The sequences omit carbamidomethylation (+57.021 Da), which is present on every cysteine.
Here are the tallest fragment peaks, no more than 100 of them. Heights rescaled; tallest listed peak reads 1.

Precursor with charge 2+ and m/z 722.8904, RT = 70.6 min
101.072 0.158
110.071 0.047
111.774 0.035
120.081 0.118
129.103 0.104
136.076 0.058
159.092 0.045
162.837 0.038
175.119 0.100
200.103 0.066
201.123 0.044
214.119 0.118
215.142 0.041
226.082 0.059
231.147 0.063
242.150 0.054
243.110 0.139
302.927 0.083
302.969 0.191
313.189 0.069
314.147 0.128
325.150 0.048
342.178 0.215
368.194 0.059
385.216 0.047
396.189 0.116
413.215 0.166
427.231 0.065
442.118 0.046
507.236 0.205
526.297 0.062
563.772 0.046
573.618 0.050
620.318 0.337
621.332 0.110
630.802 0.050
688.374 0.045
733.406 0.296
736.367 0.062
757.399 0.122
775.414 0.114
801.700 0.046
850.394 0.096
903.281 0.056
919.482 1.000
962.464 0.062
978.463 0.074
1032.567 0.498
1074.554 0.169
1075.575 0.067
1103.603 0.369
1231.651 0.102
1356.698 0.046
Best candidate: GAALGGVVLRCDTR
Match confidence: fairly confident, 90%
Not ruled out: none found
Explained intensity: 27% | Bonds covered: 6 of 13 | Source protein: Fc receptor-like B (FCRLB, Q6BAA4) | Taxon: Homo sapiens | Measured neutral mass: 1443.766 Da | Order taken from the database: G1-A3, V8-T13
Ions assigned: a_2 at 101.072, y_1 at 175.119, b_3 at 200.103, internal-GGV at 214.119, internal-ALG at 242.150, b_4 at 313.189, b_6 at 427.231, b_7 at 526.297, y_7 at 919.482, y_9 at 1075.575

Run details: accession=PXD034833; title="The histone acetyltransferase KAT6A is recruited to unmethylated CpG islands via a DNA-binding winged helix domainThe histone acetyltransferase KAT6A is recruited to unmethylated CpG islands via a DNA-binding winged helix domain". Sampled organism(s): Homo sapiens. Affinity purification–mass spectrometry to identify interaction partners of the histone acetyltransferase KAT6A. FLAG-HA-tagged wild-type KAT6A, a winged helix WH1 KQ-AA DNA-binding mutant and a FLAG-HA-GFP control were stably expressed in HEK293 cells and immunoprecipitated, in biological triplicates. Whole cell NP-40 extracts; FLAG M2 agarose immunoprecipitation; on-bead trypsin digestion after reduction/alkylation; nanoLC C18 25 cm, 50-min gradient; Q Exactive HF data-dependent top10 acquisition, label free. Sample details: strain: HEK293; material: cells; extract: FLAG immunoprecipitation. The digest was prepared with trypsin. Mass spectrometer Q Exactive HF, fragmentation HCD.